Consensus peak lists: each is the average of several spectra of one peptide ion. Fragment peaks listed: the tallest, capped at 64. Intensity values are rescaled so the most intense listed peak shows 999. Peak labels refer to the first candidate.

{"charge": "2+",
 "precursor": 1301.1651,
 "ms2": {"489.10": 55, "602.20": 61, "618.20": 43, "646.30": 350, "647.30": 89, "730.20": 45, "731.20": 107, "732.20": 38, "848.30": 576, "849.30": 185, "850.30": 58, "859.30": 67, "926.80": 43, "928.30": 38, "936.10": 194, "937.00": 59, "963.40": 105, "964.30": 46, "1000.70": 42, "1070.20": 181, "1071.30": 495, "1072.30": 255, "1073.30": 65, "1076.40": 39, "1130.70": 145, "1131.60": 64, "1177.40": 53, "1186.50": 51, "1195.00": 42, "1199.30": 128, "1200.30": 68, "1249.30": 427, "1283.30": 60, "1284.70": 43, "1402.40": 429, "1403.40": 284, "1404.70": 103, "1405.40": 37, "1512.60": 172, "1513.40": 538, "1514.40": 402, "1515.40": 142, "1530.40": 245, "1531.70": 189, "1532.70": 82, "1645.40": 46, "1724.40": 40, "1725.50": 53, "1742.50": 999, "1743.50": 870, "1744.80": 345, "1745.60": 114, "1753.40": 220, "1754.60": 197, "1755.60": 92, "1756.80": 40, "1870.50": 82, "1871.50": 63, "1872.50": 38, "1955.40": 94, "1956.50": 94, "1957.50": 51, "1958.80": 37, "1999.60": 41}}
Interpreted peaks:
- b_4, 489.10
- b_5, 602.20
- y_6, 646.30
- y_6+i, 647.30
- b_6, 731.20
- b_6+i, 732.20
- y_8, 848.30
- y_8+i, 849.30
- b_7, 859.30
- y_17-H2O^2, 926.80
- a_8, 928.30
- y_17^2, 936.10
- y_9, 963.40
- y_9+i, 964.30
- b_9, 1071.30
- b_9+i, 1072.30
- y_10, 1076.40
- y_20^2, 1130.70
- y_11, 1177.40
- y_21^2, 1195.00
- b_10, 1199.30
- b_10+i, 1200.30
- y_13, 1402.40
- y_13+i, 1403.40
- y_14-H2O, 1512.60
- y_14-NH3, 1513.40
- y_14-NH3+i, 1514.40
- y_14, 1530.40
- y_15, 1645.40
- y_16-NH3, 1725.50
- y_16, 1742.50
- y_16+i, 1743.50
- y_17, 1870.50
- y_17+i, 1871.50
- y_18, 1999.60
Proposed peptide: IVEFIEKPDQPQTLDSDIMAVGR
Match confidence: 0.99
Modifications: none; Calculated mass: 2600.3156 Da; Intensity explained: 71%; From protein: UTP--glucose-1-phosphate uridylyltransferase (galF, P0AAB6); Location: 192-214

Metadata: Sample species: Escherichia coli. These are CID spectra. The fragment scans are low resolution (about ±0.5 m/z).